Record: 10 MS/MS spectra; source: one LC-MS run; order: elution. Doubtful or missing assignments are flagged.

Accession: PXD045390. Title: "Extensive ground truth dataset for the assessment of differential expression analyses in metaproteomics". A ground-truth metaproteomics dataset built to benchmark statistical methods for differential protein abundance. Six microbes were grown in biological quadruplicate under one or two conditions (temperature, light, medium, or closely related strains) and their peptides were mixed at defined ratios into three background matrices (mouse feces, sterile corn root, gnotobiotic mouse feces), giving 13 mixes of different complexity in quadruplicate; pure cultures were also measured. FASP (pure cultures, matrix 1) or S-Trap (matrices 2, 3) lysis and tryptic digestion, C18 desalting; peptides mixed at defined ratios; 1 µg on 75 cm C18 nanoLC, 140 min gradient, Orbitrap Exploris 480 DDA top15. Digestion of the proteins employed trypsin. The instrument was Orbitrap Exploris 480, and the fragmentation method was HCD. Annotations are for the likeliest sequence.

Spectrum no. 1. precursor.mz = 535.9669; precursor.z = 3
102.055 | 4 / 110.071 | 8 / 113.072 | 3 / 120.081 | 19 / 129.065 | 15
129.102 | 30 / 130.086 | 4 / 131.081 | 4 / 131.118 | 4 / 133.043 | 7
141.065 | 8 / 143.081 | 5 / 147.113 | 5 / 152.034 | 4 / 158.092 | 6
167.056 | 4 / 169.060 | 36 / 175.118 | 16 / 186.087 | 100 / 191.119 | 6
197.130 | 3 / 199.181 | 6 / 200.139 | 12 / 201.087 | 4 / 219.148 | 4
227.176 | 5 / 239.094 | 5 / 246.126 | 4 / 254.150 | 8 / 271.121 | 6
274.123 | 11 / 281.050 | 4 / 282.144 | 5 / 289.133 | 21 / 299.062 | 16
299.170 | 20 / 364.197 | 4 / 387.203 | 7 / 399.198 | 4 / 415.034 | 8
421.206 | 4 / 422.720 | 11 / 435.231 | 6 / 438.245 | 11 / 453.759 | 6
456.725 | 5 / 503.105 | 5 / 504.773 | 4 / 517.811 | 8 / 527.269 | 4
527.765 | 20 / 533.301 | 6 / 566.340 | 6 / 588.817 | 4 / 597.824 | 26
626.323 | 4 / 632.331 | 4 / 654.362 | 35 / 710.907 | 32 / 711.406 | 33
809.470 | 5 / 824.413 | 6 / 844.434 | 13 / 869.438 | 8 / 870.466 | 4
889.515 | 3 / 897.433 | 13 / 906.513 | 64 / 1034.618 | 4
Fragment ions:
b2	186.087
y8	906.513
b2-NH3	169.060
y11++	654.362
y12++ iso1	711.406
y12++	710.907
y1-H2O	129.102
y10++	597.824
internal C[Carbamidomethyl]K	289.133
b3	299.170
internal LC[Carbamidomethyl]	274.123
y3	438.245
y9++	517.811
H immonium	110.071
internal ILC[Carbamidomethyl]	387.203
C(cam) immonium	133.043
y8++	453.759
y4	566.340
internal IL-CO	199.181
a2	158.092
y1	147.113
b3-NH3	282.144
internal IL	227.176
y7	809.470
y10-H2O++	588.817
y1-NH3	130.086
internal LC[Carbamidomethyl]-CO	246.126
y9	1034.618
Assignment: GQILC[Carbamidomethyl]KPGSVKPH[Carbamidomethyl]K - 0.65 or GQILC[Carbamidomethyl]KPGSVK[Carbamidomethyl]PHK - 0.10 or something unlisted - 0.25
Same sequence; the site is what is uncertain.

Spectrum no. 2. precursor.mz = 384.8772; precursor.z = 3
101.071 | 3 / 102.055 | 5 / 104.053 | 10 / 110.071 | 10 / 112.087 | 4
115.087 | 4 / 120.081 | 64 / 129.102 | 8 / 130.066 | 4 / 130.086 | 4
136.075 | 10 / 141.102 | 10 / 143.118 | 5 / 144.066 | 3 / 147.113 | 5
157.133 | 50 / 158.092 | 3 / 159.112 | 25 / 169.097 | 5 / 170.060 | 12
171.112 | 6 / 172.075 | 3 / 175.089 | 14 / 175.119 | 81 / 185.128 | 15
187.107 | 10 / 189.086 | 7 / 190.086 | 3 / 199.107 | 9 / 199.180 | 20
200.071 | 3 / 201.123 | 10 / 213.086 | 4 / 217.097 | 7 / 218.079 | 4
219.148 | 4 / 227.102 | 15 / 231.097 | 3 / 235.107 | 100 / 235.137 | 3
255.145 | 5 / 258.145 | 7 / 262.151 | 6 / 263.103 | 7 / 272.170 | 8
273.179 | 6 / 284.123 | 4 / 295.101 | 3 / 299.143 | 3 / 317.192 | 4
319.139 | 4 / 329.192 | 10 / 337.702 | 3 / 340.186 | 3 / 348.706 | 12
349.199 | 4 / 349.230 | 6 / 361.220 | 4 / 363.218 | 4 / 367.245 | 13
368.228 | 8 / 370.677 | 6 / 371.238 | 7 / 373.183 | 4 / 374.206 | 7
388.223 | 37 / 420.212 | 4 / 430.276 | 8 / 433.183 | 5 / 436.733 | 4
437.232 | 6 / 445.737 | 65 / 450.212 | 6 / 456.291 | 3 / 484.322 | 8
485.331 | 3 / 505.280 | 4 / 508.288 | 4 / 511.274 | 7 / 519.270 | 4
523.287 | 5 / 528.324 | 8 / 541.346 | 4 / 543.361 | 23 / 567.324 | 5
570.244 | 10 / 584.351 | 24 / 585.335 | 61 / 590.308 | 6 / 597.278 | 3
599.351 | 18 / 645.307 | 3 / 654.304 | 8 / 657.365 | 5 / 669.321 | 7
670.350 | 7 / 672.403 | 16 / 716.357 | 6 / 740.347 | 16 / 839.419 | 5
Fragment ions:
a2	199.180
y6	740.347
Y immonium	136.075
H immonium	110.071
y4	570.244
b5	484.322
y5	669.321
y9-H2O++	511.274
y3++	217.097
y6++	370.677
y3	433.183
y7	839.419
y2	319.139
y7++	420.212
Assignment: ILSVAVHNHY - 0.70 or something unlisted - 0.30

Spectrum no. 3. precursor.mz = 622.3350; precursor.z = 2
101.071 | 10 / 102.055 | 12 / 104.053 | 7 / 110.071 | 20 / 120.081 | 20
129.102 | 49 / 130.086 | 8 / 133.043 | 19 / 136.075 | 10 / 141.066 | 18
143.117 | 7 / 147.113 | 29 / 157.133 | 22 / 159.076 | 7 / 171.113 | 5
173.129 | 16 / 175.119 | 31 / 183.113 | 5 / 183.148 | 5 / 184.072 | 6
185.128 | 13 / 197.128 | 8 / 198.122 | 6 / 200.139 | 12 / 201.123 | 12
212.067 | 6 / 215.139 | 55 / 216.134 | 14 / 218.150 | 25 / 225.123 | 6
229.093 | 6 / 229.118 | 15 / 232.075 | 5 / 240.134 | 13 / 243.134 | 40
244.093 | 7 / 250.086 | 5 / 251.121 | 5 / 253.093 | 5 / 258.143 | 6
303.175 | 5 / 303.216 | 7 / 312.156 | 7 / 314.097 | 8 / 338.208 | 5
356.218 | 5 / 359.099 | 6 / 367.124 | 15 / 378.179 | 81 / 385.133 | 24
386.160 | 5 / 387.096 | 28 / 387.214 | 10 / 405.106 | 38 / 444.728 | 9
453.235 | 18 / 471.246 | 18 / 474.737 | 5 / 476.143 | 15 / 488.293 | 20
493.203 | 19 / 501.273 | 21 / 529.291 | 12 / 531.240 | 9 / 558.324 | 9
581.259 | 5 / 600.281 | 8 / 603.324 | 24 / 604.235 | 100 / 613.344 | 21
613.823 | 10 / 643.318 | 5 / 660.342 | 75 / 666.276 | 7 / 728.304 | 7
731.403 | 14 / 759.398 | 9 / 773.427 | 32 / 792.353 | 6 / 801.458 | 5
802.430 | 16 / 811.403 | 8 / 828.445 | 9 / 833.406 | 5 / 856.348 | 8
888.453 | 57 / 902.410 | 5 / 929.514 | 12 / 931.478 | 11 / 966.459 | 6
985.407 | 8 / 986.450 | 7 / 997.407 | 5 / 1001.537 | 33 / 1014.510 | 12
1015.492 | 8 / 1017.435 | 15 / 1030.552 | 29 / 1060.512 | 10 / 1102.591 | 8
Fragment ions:
y6	660.342
y8	888.453
a2	215.139
b2	243.134
y9	1001.537
y7	773.427
y1	175.119
y5	603.324
y9++	501.273
y4	488.293
b4	471.246
b4-H2O	453.235
a1	102.055
y7++	387.214
prec-NH3++	613.823
Q immonium	101.071
y8++	444.728
y2	303.216
b2-H2O	225.123
b3-H2O	338.208
b3	356.218
y6-NH3	643.318
Assignment: EIIDLGN[Deamidated]GQKR - 0.98
Chemical formula: C52H90N16O19
Calculated mass: 1242.6568 Da
Mass error: -1.1 ppm
Bond coverage: 8 of 10
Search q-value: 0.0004

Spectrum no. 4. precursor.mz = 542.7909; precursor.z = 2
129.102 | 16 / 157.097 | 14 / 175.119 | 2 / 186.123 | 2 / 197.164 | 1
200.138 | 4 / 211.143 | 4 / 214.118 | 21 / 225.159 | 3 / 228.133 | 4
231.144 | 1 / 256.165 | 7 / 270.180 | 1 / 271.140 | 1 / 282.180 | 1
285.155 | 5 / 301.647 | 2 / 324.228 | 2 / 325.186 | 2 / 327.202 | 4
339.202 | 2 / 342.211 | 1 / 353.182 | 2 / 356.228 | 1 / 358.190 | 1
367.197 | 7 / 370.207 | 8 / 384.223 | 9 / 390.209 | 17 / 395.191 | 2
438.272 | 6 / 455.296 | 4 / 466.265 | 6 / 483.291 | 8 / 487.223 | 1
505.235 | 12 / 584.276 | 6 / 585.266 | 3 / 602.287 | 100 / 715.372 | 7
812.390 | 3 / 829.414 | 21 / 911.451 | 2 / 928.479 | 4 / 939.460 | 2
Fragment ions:
y6	602.287
internal VN	214.118
y8	829.414
y4	390.209
a2	129.102
b2	157.097
y5	505.235
b5	483.291
b4	370.207
b3	256.165
y7	715.372
y6-H2O	584.276
b5-NH3	466.265
internal VNL	327.202
a5	455.296
internal NL	228.133
y9	928.479
internal NL-CO	200.138
internal LP	211.143
y8-NH3	812.390
y6-NH3	585.266
internal NLP	325.186
b4-NH3	353.182
y6++	301.647
y9-NH3	911.451
internal VN-CO	186.123
y1	175.119
a4	342.211
y7++	358.190
y5-H2O	487.223
Assignment: GVVNLPN[Deamidated]GTGR - 0.99
Chemical formula: C45H77N15O16
Calculated mass: 1083.5673 Da
Mass error: -0.0 ppm
Bond coverage: 7 of 10
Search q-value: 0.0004

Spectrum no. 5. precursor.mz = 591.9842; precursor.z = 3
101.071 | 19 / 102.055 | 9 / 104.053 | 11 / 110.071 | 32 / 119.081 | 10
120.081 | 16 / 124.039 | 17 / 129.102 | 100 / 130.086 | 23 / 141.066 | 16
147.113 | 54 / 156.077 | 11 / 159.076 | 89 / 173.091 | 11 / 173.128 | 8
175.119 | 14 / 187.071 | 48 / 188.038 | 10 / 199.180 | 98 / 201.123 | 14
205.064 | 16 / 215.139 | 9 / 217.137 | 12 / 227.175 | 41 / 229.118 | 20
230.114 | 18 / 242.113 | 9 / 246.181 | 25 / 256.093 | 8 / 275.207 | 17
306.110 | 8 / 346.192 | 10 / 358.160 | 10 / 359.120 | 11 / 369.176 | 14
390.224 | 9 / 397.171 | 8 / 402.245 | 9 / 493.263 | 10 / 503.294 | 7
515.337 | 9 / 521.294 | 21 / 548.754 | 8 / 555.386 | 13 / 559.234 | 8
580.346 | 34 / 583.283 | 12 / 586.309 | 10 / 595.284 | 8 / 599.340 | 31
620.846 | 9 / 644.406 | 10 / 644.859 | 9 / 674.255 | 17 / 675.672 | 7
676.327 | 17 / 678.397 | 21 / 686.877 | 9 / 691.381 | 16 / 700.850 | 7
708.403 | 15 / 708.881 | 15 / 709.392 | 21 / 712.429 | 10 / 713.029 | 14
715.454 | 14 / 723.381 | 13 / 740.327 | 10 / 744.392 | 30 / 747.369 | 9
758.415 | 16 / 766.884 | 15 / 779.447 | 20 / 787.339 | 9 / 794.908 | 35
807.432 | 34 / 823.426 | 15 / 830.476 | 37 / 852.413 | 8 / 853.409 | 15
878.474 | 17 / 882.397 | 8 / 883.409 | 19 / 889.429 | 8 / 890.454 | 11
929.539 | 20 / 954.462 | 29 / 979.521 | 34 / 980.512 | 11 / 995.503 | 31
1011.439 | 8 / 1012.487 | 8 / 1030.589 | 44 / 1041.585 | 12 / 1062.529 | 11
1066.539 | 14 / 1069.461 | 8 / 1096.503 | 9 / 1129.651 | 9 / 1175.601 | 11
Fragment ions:
y1-H2O	129.102
y1	147.113
y5	580.346
b9	995.503
b5	599.340
y1-NH3	130.086
y7	779.447
Q immonium	101.071
y2	275.207
F immonium	120.081
y6-NH3	691.381
y14++	766.884
y15++	823.426
y6	708.403
b10	1066.539
y11	1175.601
y10	1062.529
b6	712.429
prec-NH3+++	586.309
internal LDE	358.160
y6-NH3++	346.192
E immonium	102.055
y7++	390.224
internal LN[Ammonia-loss]GE	397.171
y13-NH3++	700.850
Assignment: KLDEILN[Ammonia-loss]GEAQGFTKK - 0.70 or something unlisted - 0.30

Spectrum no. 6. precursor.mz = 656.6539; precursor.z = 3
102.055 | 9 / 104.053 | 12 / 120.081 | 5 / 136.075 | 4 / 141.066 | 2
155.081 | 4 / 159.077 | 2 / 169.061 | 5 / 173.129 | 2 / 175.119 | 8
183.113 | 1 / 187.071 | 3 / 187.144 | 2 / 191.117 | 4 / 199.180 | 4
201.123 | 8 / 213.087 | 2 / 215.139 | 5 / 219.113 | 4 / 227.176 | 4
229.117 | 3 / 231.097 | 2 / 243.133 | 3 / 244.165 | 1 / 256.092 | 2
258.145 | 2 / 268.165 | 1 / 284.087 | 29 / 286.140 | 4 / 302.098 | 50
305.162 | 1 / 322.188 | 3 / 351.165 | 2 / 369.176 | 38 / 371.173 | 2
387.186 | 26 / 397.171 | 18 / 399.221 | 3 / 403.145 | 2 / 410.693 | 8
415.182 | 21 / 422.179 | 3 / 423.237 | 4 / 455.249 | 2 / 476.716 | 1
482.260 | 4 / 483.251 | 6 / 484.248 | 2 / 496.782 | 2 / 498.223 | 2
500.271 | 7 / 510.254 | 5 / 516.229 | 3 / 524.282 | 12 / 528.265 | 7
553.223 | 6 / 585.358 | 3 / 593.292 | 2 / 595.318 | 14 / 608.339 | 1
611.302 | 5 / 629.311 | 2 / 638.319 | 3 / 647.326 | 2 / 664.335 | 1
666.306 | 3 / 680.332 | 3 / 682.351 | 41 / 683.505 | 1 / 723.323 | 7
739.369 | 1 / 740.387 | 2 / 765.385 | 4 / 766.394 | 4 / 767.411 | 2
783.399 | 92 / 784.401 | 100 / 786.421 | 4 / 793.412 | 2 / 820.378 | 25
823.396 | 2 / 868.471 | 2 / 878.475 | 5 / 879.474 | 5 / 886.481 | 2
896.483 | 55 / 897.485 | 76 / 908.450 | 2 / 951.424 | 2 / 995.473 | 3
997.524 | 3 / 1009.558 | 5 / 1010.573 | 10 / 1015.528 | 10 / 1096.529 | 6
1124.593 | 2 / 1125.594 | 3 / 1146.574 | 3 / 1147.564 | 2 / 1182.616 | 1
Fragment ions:
y7	820.378
M immonium	104.053
b9	1015.528
E immonium	102.055
y1	175.119
y7++	410.693
y6	723.323
y4	553.223
b5	585.358
b10	1146.574
y5	666.306
y3	422.179
b9-H2O	997.524
b8-H2O	868.471
y8	951.424
b4-NH3	455.249
b8	886.481
b2	258.145
Assignment: KEITIAETEMPGLMSC[Carbamidomethyl]R via the M+2 peak - 0.90
Chemical formula: C81H140N22O28S3
Calculated mass: 1964.9370 Da
Bond coverage: 10 of 16
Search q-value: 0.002

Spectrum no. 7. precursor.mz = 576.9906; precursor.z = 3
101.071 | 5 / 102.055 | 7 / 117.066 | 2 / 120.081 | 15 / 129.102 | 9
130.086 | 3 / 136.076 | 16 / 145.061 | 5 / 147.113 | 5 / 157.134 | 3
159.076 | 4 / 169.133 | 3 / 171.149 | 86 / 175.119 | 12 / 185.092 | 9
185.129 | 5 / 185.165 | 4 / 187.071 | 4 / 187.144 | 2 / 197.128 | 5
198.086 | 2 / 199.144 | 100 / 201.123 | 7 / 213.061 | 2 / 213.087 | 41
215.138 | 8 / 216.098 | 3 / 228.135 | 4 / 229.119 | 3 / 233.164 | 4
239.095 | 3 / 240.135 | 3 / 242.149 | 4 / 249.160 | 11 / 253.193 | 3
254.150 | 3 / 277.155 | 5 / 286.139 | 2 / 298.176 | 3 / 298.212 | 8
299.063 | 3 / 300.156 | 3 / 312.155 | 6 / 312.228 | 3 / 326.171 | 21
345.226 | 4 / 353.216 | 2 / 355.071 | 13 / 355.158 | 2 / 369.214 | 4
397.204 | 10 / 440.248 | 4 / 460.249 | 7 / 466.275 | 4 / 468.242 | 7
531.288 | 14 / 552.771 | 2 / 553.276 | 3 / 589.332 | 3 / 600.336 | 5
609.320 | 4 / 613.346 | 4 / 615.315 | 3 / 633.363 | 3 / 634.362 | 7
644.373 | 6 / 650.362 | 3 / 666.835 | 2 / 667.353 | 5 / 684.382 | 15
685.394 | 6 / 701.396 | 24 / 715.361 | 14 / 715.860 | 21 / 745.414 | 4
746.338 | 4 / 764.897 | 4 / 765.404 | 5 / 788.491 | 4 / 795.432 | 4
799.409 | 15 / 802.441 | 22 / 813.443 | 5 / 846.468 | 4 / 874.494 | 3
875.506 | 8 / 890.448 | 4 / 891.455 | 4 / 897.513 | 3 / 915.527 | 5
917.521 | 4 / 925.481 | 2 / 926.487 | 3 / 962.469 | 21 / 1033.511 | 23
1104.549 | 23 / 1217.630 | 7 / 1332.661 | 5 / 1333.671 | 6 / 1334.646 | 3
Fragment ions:
b2	199.144
a2	171.149
y7	701.396
y8	802.441
y5	531.288
y1	175.119
y4	460.249
b8	685.394
y6	644.373
Q immonium	101.071
y9	915.527
b9	813.443
internal GLA	242.149
y3	345.226
b9-H2O	795.432
b3	312.228
internal TGG	216.098
internal LAD	300.156
y9-H2O	897.513
internal TGG-H2O	198.086
internal ADV	286.139
Assignment: VVLTGGASQLTGLADVAR via the M+1 peak - 0.98
Chemical formula: C74H130N22O25
Calculated mass: 1726.9577 Da
Bond coverage: 11 of 17
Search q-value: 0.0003

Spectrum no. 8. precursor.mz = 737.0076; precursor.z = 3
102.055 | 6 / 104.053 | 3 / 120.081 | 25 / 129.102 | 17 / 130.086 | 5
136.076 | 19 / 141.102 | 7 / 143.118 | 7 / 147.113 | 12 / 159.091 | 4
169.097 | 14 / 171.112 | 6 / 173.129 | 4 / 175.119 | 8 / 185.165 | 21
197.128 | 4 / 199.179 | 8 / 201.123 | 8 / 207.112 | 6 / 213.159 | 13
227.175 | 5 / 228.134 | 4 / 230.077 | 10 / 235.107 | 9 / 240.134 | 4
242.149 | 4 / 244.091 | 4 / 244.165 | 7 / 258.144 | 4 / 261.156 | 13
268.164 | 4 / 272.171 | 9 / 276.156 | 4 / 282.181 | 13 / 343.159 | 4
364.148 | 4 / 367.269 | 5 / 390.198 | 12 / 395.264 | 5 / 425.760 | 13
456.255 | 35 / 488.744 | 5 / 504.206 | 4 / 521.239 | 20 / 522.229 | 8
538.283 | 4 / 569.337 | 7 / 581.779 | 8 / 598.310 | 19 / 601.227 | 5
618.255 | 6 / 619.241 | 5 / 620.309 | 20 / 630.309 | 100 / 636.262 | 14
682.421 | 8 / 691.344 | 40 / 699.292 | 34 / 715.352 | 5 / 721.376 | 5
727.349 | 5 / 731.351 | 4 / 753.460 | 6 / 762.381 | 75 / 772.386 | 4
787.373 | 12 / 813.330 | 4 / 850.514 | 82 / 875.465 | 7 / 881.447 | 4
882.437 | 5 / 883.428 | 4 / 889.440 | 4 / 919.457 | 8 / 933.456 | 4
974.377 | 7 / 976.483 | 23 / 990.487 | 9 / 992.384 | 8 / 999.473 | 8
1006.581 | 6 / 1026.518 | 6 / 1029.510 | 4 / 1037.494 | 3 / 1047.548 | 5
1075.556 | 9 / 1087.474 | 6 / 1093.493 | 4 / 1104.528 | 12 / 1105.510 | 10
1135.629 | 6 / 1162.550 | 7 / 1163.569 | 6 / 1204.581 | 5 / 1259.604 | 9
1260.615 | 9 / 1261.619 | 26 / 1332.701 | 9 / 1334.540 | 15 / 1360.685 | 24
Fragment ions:
y7	762.381
y6	691.344
y5	620.309
y4	521.239
Y immonium	136.076
y1-H2O	129.102
b13	1334.540
b6	636.262
y10	1104.528
y3	390.198
y1	147.113
y15++	787.373
y9	990.487
b2	235.107
b10	992.384
b10-H2O	974.377
y8	875.465
E immonium	102.055
b11-H2O	1087.474
b6-H2O	618.255
a2	207.112
y1-NH3	130.086
b6-NH3	619.241
b3	364.148
y2	276.156
internal IND	343.159
y2-H2O	258.144
b5-H2O	504.206
internal AAV	242.149
M immonium	104.053
Assignment: YAEGTNPN[Deamidated]GSINDIAAVMNEK - 0.95
Chemical formula: C92H145N25O36S
Calculated mass: 2208.0005 Da
Mass error: +0.2 ppm
Bond coverage: 14 of 20
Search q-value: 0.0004

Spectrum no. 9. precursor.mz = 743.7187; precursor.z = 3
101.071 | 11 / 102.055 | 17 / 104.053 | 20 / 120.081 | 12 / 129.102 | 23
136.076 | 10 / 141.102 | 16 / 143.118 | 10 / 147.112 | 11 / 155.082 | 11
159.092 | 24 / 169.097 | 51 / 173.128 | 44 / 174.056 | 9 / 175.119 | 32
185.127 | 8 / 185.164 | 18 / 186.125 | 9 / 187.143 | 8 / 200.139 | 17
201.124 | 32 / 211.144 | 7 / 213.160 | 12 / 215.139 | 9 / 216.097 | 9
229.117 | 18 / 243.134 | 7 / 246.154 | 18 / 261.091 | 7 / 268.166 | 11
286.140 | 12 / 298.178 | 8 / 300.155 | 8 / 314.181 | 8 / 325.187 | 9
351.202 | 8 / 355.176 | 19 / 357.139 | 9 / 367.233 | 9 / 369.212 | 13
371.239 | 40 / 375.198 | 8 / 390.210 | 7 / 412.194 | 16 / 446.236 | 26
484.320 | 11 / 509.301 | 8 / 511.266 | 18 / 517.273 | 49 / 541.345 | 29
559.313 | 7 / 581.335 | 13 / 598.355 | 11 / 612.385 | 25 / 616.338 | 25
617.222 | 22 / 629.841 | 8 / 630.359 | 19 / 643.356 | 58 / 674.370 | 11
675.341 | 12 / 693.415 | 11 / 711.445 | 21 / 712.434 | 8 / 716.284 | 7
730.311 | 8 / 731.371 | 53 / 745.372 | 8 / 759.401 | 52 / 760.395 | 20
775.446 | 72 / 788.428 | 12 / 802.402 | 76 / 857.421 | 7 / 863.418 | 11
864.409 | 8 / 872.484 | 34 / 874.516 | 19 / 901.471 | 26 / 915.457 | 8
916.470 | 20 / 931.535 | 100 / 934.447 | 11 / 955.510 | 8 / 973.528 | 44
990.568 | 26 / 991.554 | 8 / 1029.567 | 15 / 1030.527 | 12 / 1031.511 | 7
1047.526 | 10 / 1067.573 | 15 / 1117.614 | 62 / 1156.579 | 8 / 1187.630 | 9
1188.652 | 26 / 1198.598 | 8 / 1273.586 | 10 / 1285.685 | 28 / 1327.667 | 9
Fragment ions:
y8	802.402
y7	731.371
y5	517.273
y1	175.119
y4	446.236
y9	901.471
y6	616.338
internal PSGDME	617.222
b7	711.445
M immonium	104.053
y2	246.154
E immonium	102.055
b11	1067.573
b6-NH3	581.335
internal VAD	286.140
y10	1030.527
b6	598.355
b5	484.320
b3-H2O	268.166
internal PSGD	357.139
b13	1327.667
b4-H2O	367.233
internal NLP	325.187
internal LPS	298.178
y17-NH3++	864.409
b2	185.127
b12	1198.598
y6-NH3++	300.155
y3	375.198
Assignment: IATVVNLPSGDMEVADVAAEAR via the M+1 peak - 0.99
Chemical formula: C94H158N26O34S
Calculated mass: 2227.1154 Da
Bond coverage: 15 of 21
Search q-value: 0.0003

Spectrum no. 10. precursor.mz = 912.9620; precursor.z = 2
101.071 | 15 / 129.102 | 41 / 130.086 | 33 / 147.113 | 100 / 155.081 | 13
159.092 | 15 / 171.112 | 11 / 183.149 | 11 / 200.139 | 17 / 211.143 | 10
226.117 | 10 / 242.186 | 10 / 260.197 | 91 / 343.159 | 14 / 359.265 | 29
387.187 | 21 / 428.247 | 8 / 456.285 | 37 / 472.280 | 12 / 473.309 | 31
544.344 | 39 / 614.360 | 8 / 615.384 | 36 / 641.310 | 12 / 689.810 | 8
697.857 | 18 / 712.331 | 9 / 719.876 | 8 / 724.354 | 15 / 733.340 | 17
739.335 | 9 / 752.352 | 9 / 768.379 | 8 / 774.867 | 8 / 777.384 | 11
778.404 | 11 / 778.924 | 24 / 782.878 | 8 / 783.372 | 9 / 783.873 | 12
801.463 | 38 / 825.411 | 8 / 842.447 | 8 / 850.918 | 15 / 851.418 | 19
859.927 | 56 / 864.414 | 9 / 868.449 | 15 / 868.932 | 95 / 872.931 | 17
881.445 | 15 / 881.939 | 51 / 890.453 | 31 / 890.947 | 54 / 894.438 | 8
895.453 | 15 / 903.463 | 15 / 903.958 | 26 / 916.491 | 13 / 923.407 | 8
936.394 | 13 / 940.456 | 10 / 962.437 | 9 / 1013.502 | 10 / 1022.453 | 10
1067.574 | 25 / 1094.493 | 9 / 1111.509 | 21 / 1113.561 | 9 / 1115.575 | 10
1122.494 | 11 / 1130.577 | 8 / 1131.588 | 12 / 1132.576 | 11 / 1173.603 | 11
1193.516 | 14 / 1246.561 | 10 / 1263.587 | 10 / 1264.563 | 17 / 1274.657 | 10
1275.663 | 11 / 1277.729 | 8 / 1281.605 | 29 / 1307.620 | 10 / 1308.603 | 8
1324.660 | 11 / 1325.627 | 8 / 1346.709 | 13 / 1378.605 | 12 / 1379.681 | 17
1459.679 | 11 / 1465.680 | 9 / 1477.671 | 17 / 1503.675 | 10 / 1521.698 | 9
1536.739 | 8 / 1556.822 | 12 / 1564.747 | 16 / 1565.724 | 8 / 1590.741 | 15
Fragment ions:
y1	147.113
y2	260.197
y1-H2O	129.102
y5	544.344
y7	801.463
y4-NH3	456.285
y6	615.384
y1-NH3	130.086
y4	473.309
y3	359.265
prec-H2O++	903.958
b4	387.187
W immonium	159.092
b9-NH3	868.449
b11-NH3	1193.516
b2	171.112
y14++	777.384
y8	940.456
y2-H2O	242.186
y12-H2O	1307.620
y12	1325.627
y14-NH3	1536.739
y12-NH3	1308.603
y14-H2O++	768.379
b15	1565.724
y13++	719.876
Assignment: IGTDLGLTNDWAANVIK with an aluminium ion in place of three protons (+23.958 Da) (unlocalised) - 0.90